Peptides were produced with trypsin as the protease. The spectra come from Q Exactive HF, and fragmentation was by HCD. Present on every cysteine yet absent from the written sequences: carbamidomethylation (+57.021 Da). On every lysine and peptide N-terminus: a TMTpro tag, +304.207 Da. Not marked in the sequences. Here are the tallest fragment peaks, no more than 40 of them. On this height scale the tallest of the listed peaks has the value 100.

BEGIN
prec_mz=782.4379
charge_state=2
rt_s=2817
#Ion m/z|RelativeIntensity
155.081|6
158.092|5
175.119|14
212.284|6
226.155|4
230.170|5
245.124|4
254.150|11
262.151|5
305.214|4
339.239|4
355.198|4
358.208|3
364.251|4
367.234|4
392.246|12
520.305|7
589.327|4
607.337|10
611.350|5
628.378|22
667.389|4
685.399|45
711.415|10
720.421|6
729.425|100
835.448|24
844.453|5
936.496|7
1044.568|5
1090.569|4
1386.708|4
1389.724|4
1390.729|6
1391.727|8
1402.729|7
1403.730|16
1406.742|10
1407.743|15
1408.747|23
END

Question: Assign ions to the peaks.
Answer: 729.425 y7; 835.448 b5; 628.378 y6; 175.119 y1; 392.246 b1; 254.150 int. PGV; 607.337 b3; 711.415 y7-18; 520.305 b2; 936.496 b6; 155.081 int. PG; 720.421 b4; 262.151 y2; 158.092 y1-17; 1044.568 y10; 611.350 y6-17; 844.453 y8; 364.251 a1; 245.124 y2-17; 589.327 b3-18; 1090.569 b8; 367.234 int. PGVI; 305.214 whole tag; 355.198 int. TPGV; 358.208 y3-17

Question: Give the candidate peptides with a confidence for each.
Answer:
1. SQSIDTPGVISR (99%)

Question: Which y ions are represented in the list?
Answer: y1, y2, y6, y7, y8 and y10.

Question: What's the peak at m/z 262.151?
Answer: m/z 262.151 is labelled y2, which refers to the last 2 residues (SR), charge 1+.

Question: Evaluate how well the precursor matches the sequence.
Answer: Using the theoretical m/z of 782.4367, one obtains an error of +1.5 ppm.

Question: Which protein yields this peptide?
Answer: Paired amphipathic helix protein Sin3a (Sin3a, Q60520), residues 156 to 167.